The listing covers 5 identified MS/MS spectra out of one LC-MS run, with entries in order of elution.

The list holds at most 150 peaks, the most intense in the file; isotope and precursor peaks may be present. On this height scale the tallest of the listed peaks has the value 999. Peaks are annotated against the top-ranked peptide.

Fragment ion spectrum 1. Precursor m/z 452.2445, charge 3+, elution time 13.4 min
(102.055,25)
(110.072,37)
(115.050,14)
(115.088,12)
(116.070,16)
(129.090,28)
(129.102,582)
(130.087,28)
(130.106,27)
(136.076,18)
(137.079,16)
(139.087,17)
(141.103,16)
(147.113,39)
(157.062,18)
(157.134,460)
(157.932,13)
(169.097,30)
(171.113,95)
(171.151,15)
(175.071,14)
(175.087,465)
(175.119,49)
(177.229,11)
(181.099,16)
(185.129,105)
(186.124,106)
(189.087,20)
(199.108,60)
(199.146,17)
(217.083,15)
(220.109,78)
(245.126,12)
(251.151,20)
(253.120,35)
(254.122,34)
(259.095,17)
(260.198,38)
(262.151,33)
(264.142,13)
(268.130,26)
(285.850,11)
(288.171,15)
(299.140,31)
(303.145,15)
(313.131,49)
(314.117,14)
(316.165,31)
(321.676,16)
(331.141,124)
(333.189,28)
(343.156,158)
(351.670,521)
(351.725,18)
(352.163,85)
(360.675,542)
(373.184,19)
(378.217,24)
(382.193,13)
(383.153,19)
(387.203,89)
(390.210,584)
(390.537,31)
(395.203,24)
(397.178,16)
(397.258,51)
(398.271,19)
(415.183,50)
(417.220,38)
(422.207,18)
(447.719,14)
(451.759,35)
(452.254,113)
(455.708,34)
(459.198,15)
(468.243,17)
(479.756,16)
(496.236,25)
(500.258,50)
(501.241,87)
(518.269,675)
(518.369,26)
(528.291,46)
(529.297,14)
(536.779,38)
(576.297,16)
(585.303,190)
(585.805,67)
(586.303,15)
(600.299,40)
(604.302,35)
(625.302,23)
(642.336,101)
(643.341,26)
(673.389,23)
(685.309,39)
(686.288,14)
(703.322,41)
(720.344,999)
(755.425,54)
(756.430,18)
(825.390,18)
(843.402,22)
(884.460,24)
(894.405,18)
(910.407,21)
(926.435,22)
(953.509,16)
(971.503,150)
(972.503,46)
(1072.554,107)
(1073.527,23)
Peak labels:
mz,ion
147.113,y1
260.198,y2
397.258,y3
528.291,y4
642.336,y5
321.676,y5++
755.425,y6
378.217,y6++
884.460,y7
971.503,y8
1072.554,y9
536.779,y9++
585.303,y10++
390.537,y10+++
186.124,b2
600.299,b6
129.102,y1-H2O
130.087,y1-NH3
953.509,y8-H2O
576.297,y10-H2O++
169.097,b2-NH3
102.055,imm(E)
110.072,imm(H)
130.106,y1-H2O isotope
529.297,y4 isotope
585.805,y10++ isotope
586.303,y10++ 2nd isotope
643.341,y5 isotope
756.430,y6 isotope
972.503,y8 isotope
Assignment: GKPTSELNMHLK
Confidence: fairly confident
Mods: none
Protein's organism: Methanococcus maripaludis
Order not shown by the fragments: G1-K2

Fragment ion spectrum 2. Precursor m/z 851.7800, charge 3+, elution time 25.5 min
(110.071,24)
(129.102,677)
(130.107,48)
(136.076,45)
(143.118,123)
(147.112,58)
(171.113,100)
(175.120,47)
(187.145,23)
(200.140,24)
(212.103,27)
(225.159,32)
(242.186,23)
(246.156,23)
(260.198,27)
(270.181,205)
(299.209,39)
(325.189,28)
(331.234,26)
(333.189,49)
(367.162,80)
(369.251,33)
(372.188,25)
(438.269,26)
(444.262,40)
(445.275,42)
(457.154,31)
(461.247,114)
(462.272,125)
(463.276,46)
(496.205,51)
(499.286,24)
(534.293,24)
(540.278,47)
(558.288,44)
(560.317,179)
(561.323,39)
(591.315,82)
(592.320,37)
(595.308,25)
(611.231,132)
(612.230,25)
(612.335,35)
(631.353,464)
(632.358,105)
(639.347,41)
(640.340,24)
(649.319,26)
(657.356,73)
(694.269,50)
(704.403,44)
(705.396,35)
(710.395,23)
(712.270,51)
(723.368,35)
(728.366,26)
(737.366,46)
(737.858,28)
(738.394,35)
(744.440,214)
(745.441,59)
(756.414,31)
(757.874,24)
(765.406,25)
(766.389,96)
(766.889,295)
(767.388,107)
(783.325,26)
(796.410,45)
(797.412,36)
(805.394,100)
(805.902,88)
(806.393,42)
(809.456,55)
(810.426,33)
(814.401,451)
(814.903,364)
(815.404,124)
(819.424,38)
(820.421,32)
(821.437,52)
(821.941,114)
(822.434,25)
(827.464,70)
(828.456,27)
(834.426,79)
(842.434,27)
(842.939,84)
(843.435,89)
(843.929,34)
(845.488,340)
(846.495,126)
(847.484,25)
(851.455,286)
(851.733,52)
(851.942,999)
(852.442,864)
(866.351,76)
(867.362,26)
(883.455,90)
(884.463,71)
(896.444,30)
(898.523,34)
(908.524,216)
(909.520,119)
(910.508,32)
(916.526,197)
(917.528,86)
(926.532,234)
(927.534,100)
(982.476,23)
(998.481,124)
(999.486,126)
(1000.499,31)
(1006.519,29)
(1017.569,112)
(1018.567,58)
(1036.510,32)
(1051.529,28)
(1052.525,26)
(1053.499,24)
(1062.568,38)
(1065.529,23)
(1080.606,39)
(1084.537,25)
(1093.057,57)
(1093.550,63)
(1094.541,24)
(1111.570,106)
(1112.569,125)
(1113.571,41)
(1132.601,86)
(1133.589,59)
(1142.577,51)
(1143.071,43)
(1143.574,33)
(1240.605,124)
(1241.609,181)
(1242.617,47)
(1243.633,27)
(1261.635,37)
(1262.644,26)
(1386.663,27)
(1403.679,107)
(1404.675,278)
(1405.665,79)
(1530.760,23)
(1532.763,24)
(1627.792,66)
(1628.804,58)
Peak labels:
mz,ion
175.120,y1
246.156,y2
333.189,y3
461.247,y4
560.317,y5
631.353,y6
744.440,y7
845.488,y8
916.526,y9
1017.569,y10
1132.601,y11
1261.635,y12
737.366,y14++
1627.792,y16
814.401,y16++
1142.577,y22++
171.113,b2
270.181,b3
369.251,b4
612.335,b6
827.464,b8
926.532,b9
1080.606,b11
828.456,y8-NH3
558.288,y11-NH3++
728.366,y14-H2O++
805.394,y16-H2O++
1084.537,y21-NH3++
595.308,b6-NH3
809.456,b8-H2O
908.524,b9-H2O
896.444,b18-H2O++
143.118,a2
242.186,a3
367.162,int(PGPD)
372.188,int(NEK)
457.154,int(PDED)
496.205,int(PGPDE)
611.231,int(PGPDED)
561.323,y5 isotope
612.230,int(PGPDED) isotope
632.358,y6 isotope
745.441,y7 isotope
805.902,y16-H2O++ isotope
814.903,y16++ isotope
815.404,y16++ 2nd isotope
846.495,y8 isotope
909.520,b9-H2O isotope
917.528,y9 isotope
927.534,b9 isotope
1018.567,y10 isotope
1143.071,y22++ isotope
1143.574,y22++ 2nd isotope
1262.644,y12 isotope
1628.804,y16 isotope
Assignment: GLVVNEKSVPGPDEDTATIAVQSAR
Confidence: confident
Mods: none
Protein's organism: Methanococcus maripaludis
Order not shown by the fragments: G1-L2, N5-E6, K7-S8, P10-G11, P12-D13
Probable second peptide in the scan: GIKYELDSSTYNALK [z=2] - y1 147.112, y2 260.198, b3 299.209, y3 331.234, y4 445.275, b4 462.272, b5 591.315, b6 704.403, b7 819.424, y8 883.455, y9 998.481, b10 1094.541, y10 1111.570, y11 1240.605, y12 1403.679

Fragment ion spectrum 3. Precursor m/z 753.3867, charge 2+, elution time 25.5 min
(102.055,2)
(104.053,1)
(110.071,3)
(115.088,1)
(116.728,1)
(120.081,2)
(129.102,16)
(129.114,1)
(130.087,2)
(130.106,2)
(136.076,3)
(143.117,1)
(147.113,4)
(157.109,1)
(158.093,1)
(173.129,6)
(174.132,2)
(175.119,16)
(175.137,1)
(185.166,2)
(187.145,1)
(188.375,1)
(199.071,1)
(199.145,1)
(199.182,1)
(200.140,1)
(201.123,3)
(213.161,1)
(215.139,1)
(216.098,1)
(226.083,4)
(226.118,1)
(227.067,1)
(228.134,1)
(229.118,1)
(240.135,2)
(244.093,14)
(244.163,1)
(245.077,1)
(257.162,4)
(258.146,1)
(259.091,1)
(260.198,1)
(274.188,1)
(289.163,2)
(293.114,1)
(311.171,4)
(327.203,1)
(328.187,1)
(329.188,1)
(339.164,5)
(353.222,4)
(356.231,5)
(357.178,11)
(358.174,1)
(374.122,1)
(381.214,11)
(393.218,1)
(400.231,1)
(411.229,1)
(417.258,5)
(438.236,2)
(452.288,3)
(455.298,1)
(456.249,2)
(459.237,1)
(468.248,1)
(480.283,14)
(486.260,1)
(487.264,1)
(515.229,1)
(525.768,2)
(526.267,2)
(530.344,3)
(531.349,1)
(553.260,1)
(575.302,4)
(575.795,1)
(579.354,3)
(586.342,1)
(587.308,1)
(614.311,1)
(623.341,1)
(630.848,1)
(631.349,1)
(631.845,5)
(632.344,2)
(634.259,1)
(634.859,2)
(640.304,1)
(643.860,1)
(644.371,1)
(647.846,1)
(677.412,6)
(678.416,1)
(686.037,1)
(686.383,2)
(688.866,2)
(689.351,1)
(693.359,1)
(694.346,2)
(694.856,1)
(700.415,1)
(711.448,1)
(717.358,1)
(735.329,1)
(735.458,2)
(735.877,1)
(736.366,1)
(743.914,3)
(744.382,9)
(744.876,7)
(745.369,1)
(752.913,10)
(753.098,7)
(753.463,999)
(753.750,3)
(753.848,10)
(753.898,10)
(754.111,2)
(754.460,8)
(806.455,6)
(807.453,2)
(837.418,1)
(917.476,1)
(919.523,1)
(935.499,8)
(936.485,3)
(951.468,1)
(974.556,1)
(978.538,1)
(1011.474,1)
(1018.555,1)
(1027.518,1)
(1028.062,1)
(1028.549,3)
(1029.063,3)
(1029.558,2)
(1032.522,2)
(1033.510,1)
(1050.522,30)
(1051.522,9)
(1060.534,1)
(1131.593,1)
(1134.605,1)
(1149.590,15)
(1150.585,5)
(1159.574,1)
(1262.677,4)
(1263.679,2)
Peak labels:
mz,ion
175.119,y1
289.163,y2
417.258,y3
530.344,y4
677.412,y5
806.455,y6
935.499,y7
468.248,y7++
1050.522,y8
525.768,y8++
1149.590,y9
575.302,y9++
1262.677,y10
631.845,y10++
688.866,y11++
244.093,b2
357.178,b3
456.249,b4
157.109,y1-H2O
158.093,y1-NH3
400.231,y3-NH3
917.476,y7-H2O
1032.522,y8-H2O
1033.510,y8-NH3
1131.593,y9-H2O
226.083,b2-H2O
227.067,b2-NH3
339.164,b3-H2O
438.236,b4-H2O
553.260,b5-H2O
102.055,a1
216.098,a2
329.188,a3
744.382,parent-H2O++
185.166,int(LV-CO)
200.140,int(NL-CO)
213.161,int(LV)
228.134,int(NL)
245.077,int(DE)
259.091,int(EE)
327.203,int(NLV)
328.187,int(LVD)
356.231,int(IKN)
374.122,int(DEE)
120.081,imm(F)
129.114,imm(R)
526.267,y8++ isotope
531.349,y4 isotope
632.344,y10++ isotope
678.416,y5 isotope
807.453,y6 isotope
1051.522,y8 isotope
1150.585,y9 isotope
1263.679,y10 isotope
Assignment: ENLVDEEFIKNR
Confidence: confident
Mods: none
Protein's organism: Methanococcus maripaludis
Order not shown by the fragments: none

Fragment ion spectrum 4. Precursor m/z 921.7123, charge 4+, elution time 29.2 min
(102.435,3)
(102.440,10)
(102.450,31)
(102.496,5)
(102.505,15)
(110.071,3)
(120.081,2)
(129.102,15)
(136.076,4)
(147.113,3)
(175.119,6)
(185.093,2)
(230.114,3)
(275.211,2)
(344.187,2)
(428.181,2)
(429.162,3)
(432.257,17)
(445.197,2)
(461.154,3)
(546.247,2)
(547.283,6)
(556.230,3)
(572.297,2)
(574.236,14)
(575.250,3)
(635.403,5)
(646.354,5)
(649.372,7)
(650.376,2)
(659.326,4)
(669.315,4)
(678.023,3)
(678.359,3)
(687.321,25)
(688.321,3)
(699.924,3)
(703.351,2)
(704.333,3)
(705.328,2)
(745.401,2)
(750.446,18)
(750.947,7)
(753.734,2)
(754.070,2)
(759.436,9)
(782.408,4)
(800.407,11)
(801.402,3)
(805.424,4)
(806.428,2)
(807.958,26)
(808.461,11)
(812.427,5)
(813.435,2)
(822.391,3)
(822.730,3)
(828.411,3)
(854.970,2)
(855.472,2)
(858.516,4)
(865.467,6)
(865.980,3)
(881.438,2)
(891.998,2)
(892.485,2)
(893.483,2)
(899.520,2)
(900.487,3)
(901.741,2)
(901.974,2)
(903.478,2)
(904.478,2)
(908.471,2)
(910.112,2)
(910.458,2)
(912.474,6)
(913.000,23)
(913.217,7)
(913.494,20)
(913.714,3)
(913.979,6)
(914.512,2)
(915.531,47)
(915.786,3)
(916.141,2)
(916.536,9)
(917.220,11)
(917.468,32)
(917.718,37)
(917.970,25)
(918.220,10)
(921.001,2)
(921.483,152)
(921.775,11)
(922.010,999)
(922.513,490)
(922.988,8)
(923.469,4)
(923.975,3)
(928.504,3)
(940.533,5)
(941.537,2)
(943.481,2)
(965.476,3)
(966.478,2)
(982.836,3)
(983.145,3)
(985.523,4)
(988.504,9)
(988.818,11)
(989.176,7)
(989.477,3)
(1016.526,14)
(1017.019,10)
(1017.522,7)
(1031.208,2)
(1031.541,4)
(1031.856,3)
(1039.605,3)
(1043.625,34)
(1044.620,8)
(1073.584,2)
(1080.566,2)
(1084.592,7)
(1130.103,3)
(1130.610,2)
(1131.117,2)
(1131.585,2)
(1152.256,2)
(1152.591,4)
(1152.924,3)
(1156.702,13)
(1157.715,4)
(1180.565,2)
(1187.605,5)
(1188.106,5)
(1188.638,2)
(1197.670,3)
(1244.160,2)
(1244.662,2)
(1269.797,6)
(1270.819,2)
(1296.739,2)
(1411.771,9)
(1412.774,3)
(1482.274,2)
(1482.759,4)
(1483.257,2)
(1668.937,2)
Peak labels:
mz,ion
147.113,y1
275.211,y2
649.372,y5
812.427,y6
940.533,y7
1039.605,y8
805.424,y13++
854.970,y14++
1016.526,y17++
678.023,y17+++
1130.103,y19++
753.734,y19+++
1187.605,y20++
1244.160,y21++
1482.274,y25++
988.504,y25+++
1031.208,y26+++
1152.256,y29+++
230.114,b2
129.102,y1-H2O
428.181,b4-H2O
429.162,b4-NH3
575.250,b5-H2O
703.351,b6-H2O
704.333,b6-NH3
800.407,b7-H2O
917.220,parent-H2O++++
917.468,parent-NH3++++
110.071,imm(H)
120.081,imm(F)
136.076,imm(Y)
650.376,y5 isotope
678.359,y17+++ isotope
754.070,y19+++ isotope
813.435,y6 isotope
855.472,y14++ isotope
917.718,parent-NH3++++ isotope
917.970,parent-NH3++++ 2nd isotope
918.220,parent-NH3++++ 3rd isotope
941.537,y7 isotope
1017.019,y17++ isotope
1017.522,y17++ 2nd isotope
1031.541,y26+++ isotope
1130.610,y19++ isotope
1131.117,y19++ 2nd isotope
1152.591,y29+++ isotope
1152.924,y29+++ 2nd isotope
1188.106,y20++ isotope
1244.662,y21++ isotope
Assignment: QTTDFKPSEYLDNIGEHVVGHNYVKYPYNKK
Confidence: fairly confident
Mods: none
Protein's organism: Methanococcus maripaludis
Order not shown by the fragments: Q1-T2, T3-F5, P7-Y10, N13-I14, G15-H17, V19-Y23, P27-N29

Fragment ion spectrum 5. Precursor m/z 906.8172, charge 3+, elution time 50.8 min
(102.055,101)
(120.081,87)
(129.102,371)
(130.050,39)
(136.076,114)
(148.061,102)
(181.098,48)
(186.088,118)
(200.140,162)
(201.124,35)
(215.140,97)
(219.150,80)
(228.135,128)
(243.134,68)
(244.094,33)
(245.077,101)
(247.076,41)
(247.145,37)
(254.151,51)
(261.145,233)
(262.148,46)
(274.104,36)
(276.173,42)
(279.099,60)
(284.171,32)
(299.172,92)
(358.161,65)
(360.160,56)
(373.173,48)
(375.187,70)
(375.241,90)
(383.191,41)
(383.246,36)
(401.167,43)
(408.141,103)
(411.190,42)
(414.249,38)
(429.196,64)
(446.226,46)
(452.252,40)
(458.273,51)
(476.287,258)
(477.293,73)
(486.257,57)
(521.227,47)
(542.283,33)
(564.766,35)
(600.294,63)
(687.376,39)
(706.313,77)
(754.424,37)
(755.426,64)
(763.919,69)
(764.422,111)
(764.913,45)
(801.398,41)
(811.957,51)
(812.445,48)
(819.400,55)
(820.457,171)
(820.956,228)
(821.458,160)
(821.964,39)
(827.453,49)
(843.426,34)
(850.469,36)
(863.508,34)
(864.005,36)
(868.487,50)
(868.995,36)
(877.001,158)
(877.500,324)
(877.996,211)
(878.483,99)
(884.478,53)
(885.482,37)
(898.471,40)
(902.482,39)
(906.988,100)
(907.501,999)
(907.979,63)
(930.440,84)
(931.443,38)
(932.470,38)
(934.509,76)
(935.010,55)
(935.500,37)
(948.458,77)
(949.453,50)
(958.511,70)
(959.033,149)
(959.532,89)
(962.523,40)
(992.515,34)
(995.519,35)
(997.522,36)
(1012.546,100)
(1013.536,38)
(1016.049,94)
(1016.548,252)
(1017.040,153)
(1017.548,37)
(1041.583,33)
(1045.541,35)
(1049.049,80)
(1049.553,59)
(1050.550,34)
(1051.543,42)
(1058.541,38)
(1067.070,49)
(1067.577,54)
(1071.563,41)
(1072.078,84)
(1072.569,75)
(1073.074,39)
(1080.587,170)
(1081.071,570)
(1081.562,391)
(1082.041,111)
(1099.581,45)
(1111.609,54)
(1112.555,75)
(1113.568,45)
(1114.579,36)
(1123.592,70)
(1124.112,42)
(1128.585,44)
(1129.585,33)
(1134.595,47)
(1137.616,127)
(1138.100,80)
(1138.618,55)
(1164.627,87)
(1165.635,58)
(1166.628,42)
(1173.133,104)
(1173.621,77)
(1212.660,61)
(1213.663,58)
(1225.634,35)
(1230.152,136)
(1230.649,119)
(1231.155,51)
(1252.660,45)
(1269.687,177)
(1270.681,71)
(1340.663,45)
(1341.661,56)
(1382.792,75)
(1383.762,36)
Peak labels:
mz,ion
148.061,y1
261.145,y2
375.187,y3
446.226,y4
247.145,b2
375.241,b3
476.287,b4
1212.660,b11
763.919,b14++
820.457,b15++
877.001,b16++
1016.049,b18++
130.050,y1-H2O
243.134,y2-H2O
358.161,y3-NH3
429.196,y4-NH3
542.283,y5-NH3
458.273,b4-H2O
868.487,b16-NH3++
1071.563,b19-H2O++
219.150,a2
299.172,int(IAN)
373.173,int(GDLS)
408.141,int(YDE)
452.252,int(PPEK)
521.227,int(LYDE)
102.055,imm(E)
120.081,imm(F)
136.076,imm(Y)
262.148,y2 isotope
477.293,b4 isotope
764.422,b14++ isotope
820.956,b15++ isotope
821.458,b15++ 2nd isotope
821.964,b15++ 3rd isotope
868.995,b16-NH3++ isotope
877.500,b16++ isotope
877.996,b16++ 2nd isotope
1213.663,b11 isotope
Assignment: VFKTPPEKIGDLSNLLYDEIANLE
Confidence: confident
Mods: none
Protein's organism: Methanococcus maripaludis
Order not shown by the fragments: V1-F2, P5-D11, L12-N14, Y17-D18, E19-I20
Probable second peptide in the scan: EIKWDFEPTAAAGDEVITGDVIGTVQETASIVHK [z=4] - y2 284.171, b6 819.400, y9 1012.546, y10 1111.609, y12 1269.687

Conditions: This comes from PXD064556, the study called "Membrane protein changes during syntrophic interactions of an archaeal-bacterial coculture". Species in the dataset: Nitratidesulfovibrio vulgaris str. Hildenborough and Methanococcus maripaludis S2. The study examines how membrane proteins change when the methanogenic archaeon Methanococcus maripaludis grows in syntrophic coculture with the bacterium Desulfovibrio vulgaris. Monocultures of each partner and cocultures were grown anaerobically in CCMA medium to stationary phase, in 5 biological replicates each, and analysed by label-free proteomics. Recorded for this sample: treatment: monoculture; material: whole cells; medium: CCMA medium, anaerobic, 37 °C; time: stationary phase. The digesting enzyme was trypsin. The instrument was Orbitrap Exploris 480, and the fragmentation method was HCD.